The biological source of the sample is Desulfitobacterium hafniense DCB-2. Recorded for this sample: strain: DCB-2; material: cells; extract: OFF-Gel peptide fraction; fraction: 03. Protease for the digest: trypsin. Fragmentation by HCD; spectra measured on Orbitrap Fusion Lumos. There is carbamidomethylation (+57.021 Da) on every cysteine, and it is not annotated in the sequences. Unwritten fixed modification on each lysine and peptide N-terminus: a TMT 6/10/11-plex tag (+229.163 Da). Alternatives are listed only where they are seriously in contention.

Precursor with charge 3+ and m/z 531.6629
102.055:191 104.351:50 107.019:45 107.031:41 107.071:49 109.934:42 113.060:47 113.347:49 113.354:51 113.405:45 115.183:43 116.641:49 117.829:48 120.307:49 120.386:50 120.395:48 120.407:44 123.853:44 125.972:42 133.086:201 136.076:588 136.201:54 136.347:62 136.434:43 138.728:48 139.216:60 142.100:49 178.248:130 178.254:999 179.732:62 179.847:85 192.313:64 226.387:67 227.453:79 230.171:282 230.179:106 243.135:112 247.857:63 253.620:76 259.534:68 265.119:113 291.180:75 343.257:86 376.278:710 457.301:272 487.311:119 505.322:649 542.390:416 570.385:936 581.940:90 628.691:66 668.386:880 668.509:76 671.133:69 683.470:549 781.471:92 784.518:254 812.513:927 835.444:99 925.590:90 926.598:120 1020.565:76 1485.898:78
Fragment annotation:
376.278	y1
505.322	y2
668.386	y3
781.471	y4
343.257	b1
457.301	b3
570.385	b4
683.470	b5
812.513	b6
925.590	b7
487.311	y2-H2O
542.390	a4
784.518	a6
243.135	internal LE
102.055	E immonium
136.076	Y immonium
230.171	whole tag
Hits: {"LGGILEIYEK": "confident, 99%"}
Modifications: only the fixed ones
Molecular formula: C69[13C]8H127N13[15N]2O20
Theoretical neutral mass: 1591.9591 Da
Precursor mass error: +4.9 ppm
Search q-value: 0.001
Organism: Desulfitobacterium hafniense